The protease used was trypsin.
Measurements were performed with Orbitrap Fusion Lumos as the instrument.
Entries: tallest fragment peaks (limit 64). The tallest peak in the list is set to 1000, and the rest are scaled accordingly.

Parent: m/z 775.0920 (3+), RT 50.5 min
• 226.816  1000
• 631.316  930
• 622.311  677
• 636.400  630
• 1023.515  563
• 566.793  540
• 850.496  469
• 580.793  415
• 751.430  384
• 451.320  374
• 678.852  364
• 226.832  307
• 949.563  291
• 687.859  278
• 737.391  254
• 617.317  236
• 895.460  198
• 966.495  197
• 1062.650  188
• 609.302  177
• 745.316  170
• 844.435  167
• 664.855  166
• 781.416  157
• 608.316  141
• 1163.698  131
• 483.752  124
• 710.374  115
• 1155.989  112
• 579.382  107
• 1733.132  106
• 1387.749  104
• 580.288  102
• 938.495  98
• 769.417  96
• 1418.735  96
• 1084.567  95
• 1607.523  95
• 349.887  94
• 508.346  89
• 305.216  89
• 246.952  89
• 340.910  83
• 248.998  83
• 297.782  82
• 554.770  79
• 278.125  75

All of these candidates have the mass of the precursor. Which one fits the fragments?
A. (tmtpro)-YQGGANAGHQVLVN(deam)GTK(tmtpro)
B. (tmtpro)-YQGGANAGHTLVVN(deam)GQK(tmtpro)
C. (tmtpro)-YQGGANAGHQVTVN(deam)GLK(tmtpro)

Result: B, (tmtpro)-YQGGANAGHTLVVN(deam)GQK(tmtpro). Matched b and y ions by option: 8 for A, 18 for B and 8 for C.

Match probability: 99%
Annotation: 305.216 [whole tag], 451.320 [y1], 579.382 [y2], 580.793 [b9²⁺], 622.311 [b10-H2O²⁺], 631.316 [b10²⁺], 636.400 [y3], 678.852 [b11-H2O²⁺], 687.859 [b11²⁺], 710.374 [b4], 737.391 [b12²⁺], 751.430 [y4], 769.417 [precursor-NH3³⁺], 781.416 [b5], 844.435 [b14²⁺], 850.496 [y5], 895.460 [b6], 938.495 [a7], 949.563 [y6], 966.495 [b7], 1023.515 [b8], 1062.650 [y7], 1163.698 [y8]